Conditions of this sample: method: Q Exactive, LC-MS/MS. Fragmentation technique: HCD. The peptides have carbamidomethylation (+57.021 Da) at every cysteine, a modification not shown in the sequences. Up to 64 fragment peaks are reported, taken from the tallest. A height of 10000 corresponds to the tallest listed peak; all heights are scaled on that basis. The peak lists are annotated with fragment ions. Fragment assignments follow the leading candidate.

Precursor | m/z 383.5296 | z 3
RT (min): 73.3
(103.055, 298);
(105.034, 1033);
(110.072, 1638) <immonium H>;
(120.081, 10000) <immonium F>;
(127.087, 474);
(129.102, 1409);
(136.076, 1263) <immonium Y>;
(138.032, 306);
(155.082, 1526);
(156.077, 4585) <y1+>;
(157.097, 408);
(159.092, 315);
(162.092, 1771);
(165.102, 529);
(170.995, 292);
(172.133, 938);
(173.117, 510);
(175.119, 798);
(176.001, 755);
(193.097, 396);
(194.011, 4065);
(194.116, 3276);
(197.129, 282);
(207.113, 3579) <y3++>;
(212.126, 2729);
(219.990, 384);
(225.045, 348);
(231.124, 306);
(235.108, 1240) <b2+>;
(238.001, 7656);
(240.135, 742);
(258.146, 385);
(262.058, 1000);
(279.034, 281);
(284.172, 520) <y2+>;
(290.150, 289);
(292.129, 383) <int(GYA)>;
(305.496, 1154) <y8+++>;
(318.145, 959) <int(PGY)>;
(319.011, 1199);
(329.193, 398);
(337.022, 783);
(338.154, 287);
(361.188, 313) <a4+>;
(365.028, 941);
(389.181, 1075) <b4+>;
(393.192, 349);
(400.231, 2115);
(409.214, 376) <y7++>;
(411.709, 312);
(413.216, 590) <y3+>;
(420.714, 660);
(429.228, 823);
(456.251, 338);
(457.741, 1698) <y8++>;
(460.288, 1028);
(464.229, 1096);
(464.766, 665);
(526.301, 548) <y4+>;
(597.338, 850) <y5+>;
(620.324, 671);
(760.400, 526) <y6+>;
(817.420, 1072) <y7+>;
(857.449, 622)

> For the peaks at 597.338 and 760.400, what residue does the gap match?
It works out to 163.062, which fits tyrosine (Y) (residue mass 163.063).

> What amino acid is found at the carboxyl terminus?
Residue: histidine (H).

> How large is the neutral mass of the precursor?
Evaluating 3 × (m/z − 1.00728) gives 1147.567 Da.

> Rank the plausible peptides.
FSPGYAIEKH
Certainty: 99%